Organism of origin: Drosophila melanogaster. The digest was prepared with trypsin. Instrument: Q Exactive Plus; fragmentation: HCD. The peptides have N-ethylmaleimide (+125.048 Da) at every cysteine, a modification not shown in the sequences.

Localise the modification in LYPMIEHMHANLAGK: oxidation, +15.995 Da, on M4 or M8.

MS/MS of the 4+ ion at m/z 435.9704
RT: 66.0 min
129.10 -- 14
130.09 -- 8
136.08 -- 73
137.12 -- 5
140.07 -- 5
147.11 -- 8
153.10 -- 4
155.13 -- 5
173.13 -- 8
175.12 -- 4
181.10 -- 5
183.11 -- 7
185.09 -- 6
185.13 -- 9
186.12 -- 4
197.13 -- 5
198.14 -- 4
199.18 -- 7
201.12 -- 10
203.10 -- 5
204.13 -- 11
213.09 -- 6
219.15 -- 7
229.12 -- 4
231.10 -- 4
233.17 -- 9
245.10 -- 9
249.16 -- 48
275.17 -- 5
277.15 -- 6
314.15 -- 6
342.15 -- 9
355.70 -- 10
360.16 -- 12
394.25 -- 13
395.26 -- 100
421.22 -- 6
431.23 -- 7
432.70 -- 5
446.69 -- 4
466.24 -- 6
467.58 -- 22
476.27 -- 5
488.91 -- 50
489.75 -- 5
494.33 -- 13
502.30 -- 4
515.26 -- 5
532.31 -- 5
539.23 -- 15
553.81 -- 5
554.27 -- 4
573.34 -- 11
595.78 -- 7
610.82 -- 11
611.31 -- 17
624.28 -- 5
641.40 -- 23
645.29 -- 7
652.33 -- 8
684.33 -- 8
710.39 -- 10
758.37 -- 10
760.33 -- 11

M4 accounts for y8^2+ at 421.22, y9^2+ at 489.75 and y11^2+ at 610.82, which M8 cannot do. M4 carries the modification: LYPM[Oxidation]IEHMHANLAGK.

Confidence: near certain
Fragment assignments:
147.11	y1
204.13	y2
275.17	y3
502.30	y5
573.34	y6
710.39	y7
355.70	y7^2+
421.22	y8^2+
489.75	y9^2+
554.27	y10^2+
610.82	y11^2+
684.33	y12^2+
488.91	y13^3+
277.15	b2
129.10	y1-H2O
130.09	y1-NH3
186.12	y2-H2O
652.33	y12-CH4SO^2+
249.16	a2
624.28	PM[Oxidation]IEH internal
136.08	imm. Y